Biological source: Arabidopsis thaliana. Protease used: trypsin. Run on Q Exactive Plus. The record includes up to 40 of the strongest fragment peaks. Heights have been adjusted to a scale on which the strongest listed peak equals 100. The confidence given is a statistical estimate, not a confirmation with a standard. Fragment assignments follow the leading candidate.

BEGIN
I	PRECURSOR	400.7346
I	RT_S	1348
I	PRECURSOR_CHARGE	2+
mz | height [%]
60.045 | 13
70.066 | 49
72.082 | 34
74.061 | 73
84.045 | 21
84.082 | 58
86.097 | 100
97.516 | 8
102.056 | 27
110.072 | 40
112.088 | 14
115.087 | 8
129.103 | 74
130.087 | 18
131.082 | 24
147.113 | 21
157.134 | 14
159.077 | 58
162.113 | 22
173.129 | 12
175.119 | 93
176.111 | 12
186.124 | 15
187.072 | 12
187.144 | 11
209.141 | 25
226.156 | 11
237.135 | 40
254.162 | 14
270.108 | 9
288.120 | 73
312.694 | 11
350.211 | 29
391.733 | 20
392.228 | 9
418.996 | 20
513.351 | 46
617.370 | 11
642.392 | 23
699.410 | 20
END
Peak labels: 175.119 (y1 +R), 513.351 (y4 +IPK), 642.392 (y5 +E), 699.410 (y6 +G), 350.211 (y6(2+)), 159.077 (b2 +TG), 288.120 (b3 +E), 312.694 (y5-H2O(2+)), 270.108 (b3-H2O), 74.061 (a1), 131.082 (a2), 391.733 (precursor-H2O(2+)), 187.072 (int(GE)), 226.156 (int(PK)), 70.066 (imm. P), 84.045 (imm. E-H2O), 84.082 (imm. K-NH3), 86.097 (imm. L/I), 102.056 (imm. E), 112.088 (imm. R-NH3)
Potential peptides:
1. TGEIPKR, probability 0.95
Modified residues: none; Chemical formula: C34H61N11O11; Calculated monoisotopic mass: 799.4552 Da; Explained intensity: 65%; Bond coverage: 4 of 6; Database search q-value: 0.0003